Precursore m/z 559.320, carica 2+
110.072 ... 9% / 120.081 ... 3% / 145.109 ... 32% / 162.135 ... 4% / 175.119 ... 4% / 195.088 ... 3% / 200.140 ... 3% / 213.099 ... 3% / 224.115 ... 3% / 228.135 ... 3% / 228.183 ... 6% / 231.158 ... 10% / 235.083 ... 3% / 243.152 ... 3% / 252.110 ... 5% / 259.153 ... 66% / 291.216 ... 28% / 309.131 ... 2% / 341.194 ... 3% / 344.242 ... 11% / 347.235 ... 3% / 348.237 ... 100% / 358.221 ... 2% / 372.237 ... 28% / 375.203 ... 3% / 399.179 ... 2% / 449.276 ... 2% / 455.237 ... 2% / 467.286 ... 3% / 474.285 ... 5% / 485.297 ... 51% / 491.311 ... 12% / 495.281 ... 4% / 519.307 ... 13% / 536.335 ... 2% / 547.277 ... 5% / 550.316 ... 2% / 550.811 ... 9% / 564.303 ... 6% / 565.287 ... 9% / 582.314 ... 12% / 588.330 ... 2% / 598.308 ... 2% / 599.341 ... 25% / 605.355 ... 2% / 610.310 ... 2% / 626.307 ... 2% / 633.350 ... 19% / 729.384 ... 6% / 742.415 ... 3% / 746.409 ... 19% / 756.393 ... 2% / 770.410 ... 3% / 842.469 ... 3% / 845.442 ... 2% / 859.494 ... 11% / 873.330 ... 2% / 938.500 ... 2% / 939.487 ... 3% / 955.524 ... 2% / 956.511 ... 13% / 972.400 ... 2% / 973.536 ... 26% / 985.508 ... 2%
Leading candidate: [iTRAQ4plex]-NLFNHGK[iTRAQ4plex]
Certainty: firm
Modifications: an iTRAQ 4-plex tag on the N-terminus and an iTRAQ 4-plex tag on K7
Formula: C45[13C]6H80N14[15N]2O12
Calculated monoisotopic mass: 1116.6284 Da
Interpreted peaks:
291.216,y_1 +K[iTRAQ4plex]
348.237,y_2 +G
485.297,y_3 +H
599.341,y_4 +N
746.409,y_5 +F
859.494,y_6 +L
259.153,b_1 +[iTRAQ4plex]-N
372.237,b_2 +L
519.307,b_3 +F
633.350,b_4 +N
770.410,b_5 +H
467.286,y_3-H2O
582.314,y_4-NH3
729.384,y_5-NH3
842.469,y_6-NH3
231.158,a_1
344.242,a_2
491.311,a_3
605.355,a_4
742.415,a_5
550.316,precursor-H2O++
550.811,precursor-NH3++
195.088,internal HG
224.115,internal NH-CO
252.110,internal NH
309.131,internal NHG
375.203,internal LFN
399.179,internal FNH
110.072,H immonium
120.081,F immonium
145.109,whole tag

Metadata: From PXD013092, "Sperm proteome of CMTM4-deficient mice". Taxon: Mus musculus. Sample details: material: sperm; itraq mix: Cmtm4 knockout and wild type. Digestion protease: trypsin. The peptides were measured on Q Exactive.